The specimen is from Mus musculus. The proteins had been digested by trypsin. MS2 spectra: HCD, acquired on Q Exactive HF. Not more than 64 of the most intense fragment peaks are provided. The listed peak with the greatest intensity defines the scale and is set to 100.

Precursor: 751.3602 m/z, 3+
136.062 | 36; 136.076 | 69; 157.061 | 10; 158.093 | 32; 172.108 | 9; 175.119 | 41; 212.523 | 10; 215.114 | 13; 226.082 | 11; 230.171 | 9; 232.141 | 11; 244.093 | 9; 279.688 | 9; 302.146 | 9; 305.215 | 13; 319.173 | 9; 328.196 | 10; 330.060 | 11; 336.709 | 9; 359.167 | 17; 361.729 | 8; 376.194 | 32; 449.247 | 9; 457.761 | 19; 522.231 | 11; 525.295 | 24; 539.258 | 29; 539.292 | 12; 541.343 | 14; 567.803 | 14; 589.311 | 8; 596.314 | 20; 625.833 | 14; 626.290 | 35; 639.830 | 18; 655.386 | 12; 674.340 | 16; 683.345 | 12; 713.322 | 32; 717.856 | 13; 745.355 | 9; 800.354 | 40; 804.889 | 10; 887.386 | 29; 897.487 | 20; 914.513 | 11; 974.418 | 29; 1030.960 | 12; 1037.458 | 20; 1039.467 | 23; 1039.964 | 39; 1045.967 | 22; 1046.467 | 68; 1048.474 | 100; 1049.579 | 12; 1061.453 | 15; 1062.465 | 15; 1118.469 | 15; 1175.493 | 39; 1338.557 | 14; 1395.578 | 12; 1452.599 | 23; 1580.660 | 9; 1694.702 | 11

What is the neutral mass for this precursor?
Using (m/z − 1.00728) × 3, the mass is 2251.059 Da.

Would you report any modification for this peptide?
Yes. The peptide carries the following: a TMTpro tag on the N-terminus.

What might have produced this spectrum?
[TMTpro]-PRNQGGYGGSSSSSSYGSGR
Estimated confidence: high

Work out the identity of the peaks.
imm Y = 136.076 | y1-NH3 = 158.093 | y1 = 175.119 | y2-NH3 = 215.114 | y2 = 232.141 | b2++ = 279.688 | y3-NH3 = 302.146 | intact tag = 305.215 | y3 = 319.173 | b3-NH3++ = 328.196 | b3++ = 336.709 | y4-NH3 = 359.167 | y4 = 376.194 | b6-NH3++ = 449.247 | b6++ = 457.761 | y5-NH3 = 522.231 | y5 = 539.258 | b7++ = 539.292 | b2-NH3 = 541.343 | b8++ = 567.803 | b9++ = 596.314 | y6 = 626.290 | b10++ = 639.830 | b3-NH3 = 655.386 | b11-H2O++ = 674.340 | b11++ = 683.345 | y7 = 713.322 | b12-H2O++ = 717.856 | prec-H2O+++ = 745.355 | y8 = 800.354 | b14-H2O++ = 804.889 | y9 = 887.386 | b6-NH3 = 897.487 | b6 = 914.513 | y10 = 974.418 | b19-NH3++ = 1030.960 | y11 = 1061.453 | y11 iso1 = 1062.465 | y12 = 1118.469 | y13 = 1175.493 | y14 = 1338.557 | y15 = 1395.578 | y16 = 1452.599 | y17 = 1580.660 | y18 = 1694.702

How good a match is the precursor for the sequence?
Computed m/z 751.3586, giving +2.2 ppm error.